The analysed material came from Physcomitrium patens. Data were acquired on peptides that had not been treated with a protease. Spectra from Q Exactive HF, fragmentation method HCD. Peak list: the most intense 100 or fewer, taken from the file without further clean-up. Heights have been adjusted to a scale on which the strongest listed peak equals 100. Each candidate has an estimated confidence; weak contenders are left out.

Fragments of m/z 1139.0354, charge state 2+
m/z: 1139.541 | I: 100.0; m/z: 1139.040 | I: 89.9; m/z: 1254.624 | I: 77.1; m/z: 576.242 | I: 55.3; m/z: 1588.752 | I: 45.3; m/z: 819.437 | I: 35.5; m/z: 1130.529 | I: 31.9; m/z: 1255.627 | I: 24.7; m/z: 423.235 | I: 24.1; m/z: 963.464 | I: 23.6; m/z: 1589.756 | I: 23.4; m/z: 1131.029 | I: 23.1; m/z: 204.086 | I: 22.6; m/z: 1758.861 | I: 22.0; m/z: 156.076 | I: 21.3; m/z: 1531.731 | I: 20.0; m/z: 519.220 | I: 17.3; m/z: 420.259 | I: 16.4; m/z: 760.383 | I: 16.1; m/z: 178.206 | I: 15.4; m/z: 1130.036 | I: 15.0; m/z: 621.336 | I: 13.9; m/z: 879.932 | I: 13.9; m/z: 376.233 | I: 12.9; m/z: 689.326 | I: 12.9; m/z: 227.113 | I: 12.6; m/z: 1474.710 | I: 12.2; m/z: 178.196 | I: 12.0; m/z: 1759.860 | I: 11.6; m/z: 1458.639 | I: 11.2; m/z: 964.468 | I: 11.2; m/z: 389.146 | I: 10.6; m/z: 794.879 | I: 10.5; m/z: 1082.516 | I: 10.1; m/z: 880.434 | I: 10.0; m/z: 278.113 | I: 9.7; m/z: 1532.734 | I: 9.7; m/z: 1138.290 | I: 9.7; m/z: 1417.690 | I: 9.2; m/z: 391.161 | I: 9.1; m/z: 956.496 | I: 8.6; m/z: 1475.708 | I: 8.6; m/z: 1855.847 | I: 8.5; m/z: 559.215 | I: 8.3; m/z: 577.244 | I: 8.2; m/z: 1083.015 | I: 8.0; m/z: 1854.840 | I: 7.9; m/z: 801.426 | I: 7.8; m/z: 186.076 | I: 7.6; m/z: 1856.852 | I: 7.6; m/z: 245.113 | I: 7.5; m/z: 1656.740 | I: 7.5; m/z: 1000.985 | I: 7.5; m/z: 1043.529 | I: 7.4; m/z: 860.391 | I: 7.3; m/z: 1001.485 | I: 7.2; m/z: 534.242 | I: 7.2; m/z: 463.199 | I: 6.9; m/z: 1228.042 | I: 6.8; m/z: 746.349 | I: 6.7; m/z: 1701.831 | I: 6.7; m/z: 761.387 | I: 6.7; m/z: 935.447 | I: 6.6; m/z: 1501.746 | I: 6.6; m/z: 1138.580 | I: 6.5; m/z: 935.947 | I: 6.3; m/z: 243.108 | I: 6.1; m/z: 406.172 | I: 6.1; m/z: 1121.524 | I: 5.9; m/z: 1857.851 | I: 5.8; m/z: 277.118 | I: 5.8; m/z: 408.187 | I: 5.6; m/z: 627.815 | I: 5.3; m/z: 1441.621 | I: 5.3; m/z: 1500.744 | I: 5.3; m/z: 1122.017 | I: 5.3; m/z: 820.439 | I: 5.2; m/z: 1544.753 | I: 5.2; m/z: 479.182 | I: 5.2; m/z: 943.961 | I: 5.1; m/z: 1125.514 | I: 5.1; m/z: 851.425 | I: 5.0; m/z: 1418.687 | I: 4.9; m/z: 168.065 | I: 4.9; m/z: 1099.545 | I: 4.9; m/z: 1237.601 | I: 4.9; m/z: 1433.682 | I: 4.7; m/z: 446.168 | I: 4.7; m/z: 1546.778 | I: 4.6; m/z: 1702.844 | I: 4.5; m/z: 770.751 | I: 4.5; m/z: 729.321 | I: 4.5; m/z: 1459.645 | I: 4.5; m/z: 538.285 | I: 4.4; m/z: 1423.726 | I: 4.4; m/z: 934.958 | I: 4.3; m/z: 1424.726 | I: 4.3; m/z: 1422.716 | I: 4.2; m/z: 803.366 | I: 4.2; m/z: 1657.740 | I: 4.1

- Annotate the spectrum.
  156.076: y(1); 227.113: y(2); 423.235: y(4); 621.336: y(6); 819.437: y(8); 956.496: y(9); 1043.529: y(10); 1254.624: y(12); 627.815: y(12)^2+; 1417.690: y(13); 1474.710: y(14); 1531.731: y(15); 1588.752: y(16); 794.879: y(16)^2+; 1701.831: y(17); 851.425: y(17)^2+; 1758.861: y(18); 879.932: y(18)^2+; 943.961: y(19)^2+; 1000.985: y(20)^2+; 1082.516: y(21)^2+; 277.118: b(2); 391.161: b(3); 519.220: b(4); 576.242: b(5); 689.326: b(6); 746.349: b(7); 803.366: b(8); 860.391: b(9); 1458.639: b(14); 1656.740: b(16); 1854.840: b(18); 801.426: y(8)-18; 1237.601: y(12)-17; 934.958: y(19)-18^2+; 935.447: y(19)-17^2+; 559.215: b(5)-17; 729.321: b(7)-17; 1441.621: b(14)-17; 1130.036: precursor-18^2+; 1130.529: precursor-17^2+; 1139.040: precursor^2+; 243.108: NQ internal; 278.113: YN internal; 406.172: YNQ internal; 577.244: b(5) isotope; 820.439: y(8) isotope; 880.434: y(18)^2+ isotope; 935.947: y(19)-17^2+ isotope; 1001.485: y(20)^2+ isotope; 1083.015: y(21)^2+ isotope; 1131.029: precursor-17^2+ isotope; 1139.541: precursor^2+ isotope; 1255.627: y(12) isotope; 1418.687: y(13) isotope; 1459.645: b(14) isotope; 1475.708: y(14) isotope; 1532.734: y(15) isotope; 1589.756: y(16) isotope; 1657.740: b(16) isotope; 1702.844: y(17) isotope; 1759.860: y(18) isotope; 1855.847: b(18) isotope; 1856.852: b(18) 2nd isotope; 1857.851: b(18) 3rd isotope

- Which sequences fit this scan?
  (ac)-AYNQGLGGGYPNSHPTPTPVAH, very high

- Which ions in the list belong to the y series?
  y1, y2, y4, y6, y8, y9, y10, y12, y13, y14, y15, y16, y17, y18, y19, y20 and y21.

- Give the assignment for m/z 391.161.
  It is b(3) at m/z 391.161: the first 3 residues (AYN), charge 1+.